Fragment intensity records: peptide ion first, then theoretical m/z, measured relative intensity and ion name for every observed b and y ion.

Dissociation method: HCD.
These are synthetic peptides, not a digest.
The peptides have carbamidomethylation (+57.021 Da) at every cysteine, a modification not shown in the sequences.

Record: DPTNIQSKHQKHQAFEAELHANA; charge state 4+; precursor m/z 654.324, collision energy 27
213.087:3 = b2
314.135:2 = b3
412.194:2 = y4
525.278:2 = y5
538.610:3 = b14+++
587.632:2 = b15+++
630.647:2 = b16+++
639.333:1 = b11++
649.326:2 = y17+++
654.321:100 = y6
669.320:1 = b6
692.012:1 = y18+++
725.358:3 = y7
729.707:3 = y19+++
767.721:4 = y20+++
780.721:1 = b20+++
801.404:7 = y21+++
804.400:1 = b21+++
854.400:2 = y8
1001.469:2 = y9

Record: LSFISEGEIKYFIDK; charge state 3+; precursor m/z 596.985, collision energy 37
147.113:50 = y1
201.123:69 = b2
262.140:100 = y2
348.192:21 = b3
375.224:22 = y3
407.229:7 = y6++
463.771:8 = y7++
522.292:35 = y4
556.803:32 = y9++
621.324:17 = y10++
664.840:70 = y11++
685.356:72 = y5
721.382:21 = y12++
794.917:6 = y13++
813.451:65 = y6
838.432:9 = y14++
926.535:38 = y7
1055.577:9 = y8
1112.599:66 = y9
1241.641:24 = y10
1328.673:85 = y11
1441.757:8 = y12

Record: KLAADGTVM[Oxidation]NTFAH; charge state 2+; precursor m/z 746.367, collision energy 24
156.077:100 = y1
227.114:35 = y2
242.186:16 = b2
313.223:16 = b3
374.182:12 = y3
384.261:18 = b4
475.230:8 = y4
499.287:39 = b5
556.309:2 = b6
559.779:6 = b11++
589.273:6 = y5
590.259:2 = y11++
625.777:6 = y12++
633.313:4 = b12++
657.357:6 = b7
668.832:6 = b13++
682.319:12 = y13++
736.308:18 = y6
756.425:10 = b8
835.377:6 = y7
903.460:4 = b9
936.424:4 = y8
993.446:37 = y9
1017.503:4 = b10
1108.473:18 = y10
1118.551:6 = b11
1179.510:16 = y11
1250.547:27 = y12
1265.620:8 = b12
1336.657:27 = b13
1363.631:8 = y13

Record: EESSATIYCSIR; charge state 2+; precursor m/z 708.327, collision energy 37
175.119:45 = y1
259.092:20 = b2
288.203:9 = y2
346.124:8 = b3
375.235:18 = y3
535.266:28 = y4
698.329:100 = y5
811.413:45 = y6
912.461:79 = y7
983.498:33 = y8
1070.530:30 = y9
1157.562:45 = y10

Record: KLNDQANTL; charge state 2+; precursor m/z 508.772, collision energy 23
132.102:32 = y1
233.150:55 = y2
242.186:5 = b2
300.161:2 = b5++
335.680:4 = b6++
347.193:6 = y3
356.229:8 = b3
392.701:11 = b7++
418.230:3 = y4
443.225:100 = b8++
471.256:11 = b4
546.288:2 = y5
599.315:14 = b5
661.315:1 = y6
670.352:31 = b6
784.395:56 = b7
885.442:38 = b8

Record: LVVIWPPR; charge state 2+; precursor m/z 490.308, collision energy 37
175.119:32 = y1
213.160:100 = b2
272.172:15 = y2
278.156:2 = y4++
312.228:26 = b3
369.224:76 = y3
555.304:98 = y4
668.388:57 = y5
767.456:98 = y6
866.525:9 = y7

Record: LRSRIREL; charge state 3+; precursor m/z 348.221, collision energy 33
132.102:43 = y1
257.166:86 = b4++
270.192:57 = b2
313.708:14 = b5++
387.235:86 = y6++
417.246:100 = y3
465.286:43 = y7++
530.330:43 = y4
626.410:29 = b5

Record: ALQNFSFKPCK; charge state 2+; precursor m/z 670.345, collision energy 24
147.113:13 = y1
185.128:24 = b2
307.143:8 = y2
313.187:22 = b3
404.196:73 = y3
427.230:10 = b4
514.255:6 = y8++
532.291:16 = y4
574.298:18 = b5
578.284:100 = y9++
634.826:21 = y10++
661.330:38 = b6
679.360:15 = y5
766.392:53 = y6
808.399:10 = b7
913.460:32 = y7
936.494:7 = b8
1027.503:61 = y8
1155.562:19 = y9
1193.577:6 = b10